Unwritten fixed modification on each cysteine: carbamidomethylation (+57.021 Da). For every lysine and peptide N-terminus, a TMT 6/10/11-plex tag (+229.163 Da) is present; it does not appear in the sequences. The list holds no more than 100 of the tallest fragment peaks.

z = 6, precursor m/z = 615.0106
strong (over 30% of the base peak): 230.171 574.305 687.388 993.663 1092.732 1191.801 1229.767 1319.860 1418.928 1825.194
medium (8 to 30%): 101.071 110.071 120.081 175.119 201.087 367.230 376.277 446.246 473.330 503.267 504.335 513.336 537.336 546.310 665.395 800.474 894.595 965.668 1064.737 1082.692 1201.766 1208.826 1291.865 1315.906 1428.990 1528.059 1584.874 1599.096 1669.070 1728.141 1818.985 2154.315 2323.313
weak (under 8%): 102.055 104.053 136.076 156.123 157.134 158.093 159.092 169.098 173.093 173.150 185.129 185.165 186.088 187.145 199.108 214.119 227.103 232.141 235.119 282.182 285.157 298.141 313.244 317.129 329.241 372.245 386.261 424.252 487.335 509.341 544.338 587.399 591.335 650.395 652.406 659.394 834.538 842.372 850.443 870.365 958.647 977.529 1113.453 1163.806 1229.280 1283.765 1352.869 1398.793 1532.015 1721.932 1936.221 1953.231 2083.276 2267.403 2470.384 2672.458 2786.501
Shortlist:
- TDGALLVNAMFFKPHWDEKFHHK (99%)
Elemental formula: C162[13C]16H266N38[15N]4O40S | Monoisotopic mass: 3684.0210 Da | Cleavages seen: 17 of 22 | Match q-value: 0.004 | Organism: Homo sapiens
Ion assignments: 230.171 = cleaved tag, 574.305 = b4, 687.388 = b5, 376.277 = y1, 1818.985 = y10, 110.071 = immonium H, 120.081 = immonium F, 546.310 = a4, 513.336 = y2, 503.267 = b3, 800.474 = b6, 1584.874 = y8, 446.246 = b2, 2323.313 = y12, 652.406 = int. FFK, 102.055 = immonium E, 2470.384 = y13, 659.394 = a5, 104.053 = immonium M, 1283.765 = y6, 2786.501 = y16, 1721.932 = y9, 650.395 = y3, 285.157 = int. VNA, 317.129 = int. NAM, 2672.458 = y15, 1398.793 = y7, 159.092 = immonium W

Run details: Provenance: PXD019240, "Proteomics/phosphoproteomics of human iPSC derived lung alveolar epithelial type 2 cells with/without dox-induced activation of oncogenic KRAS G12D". Biological source: Homo sapiens. Experimental condition: strain: iPSC line with NKX2-1 GFP and SFTPC tdTomato reporters; material: iPSC-derived alveolar epithelial type 2 cells; genotype: doxycycline-inducible KRAS G12D in AAVS1; extract: whole proteome; tmt mix: doxycycline vs vehicle. Cleaved with trypsin. Mass spectrometer: Q Exactive HF-X. Fragment peaks have been charge-reduced to 1+ wherever their charge could be determined.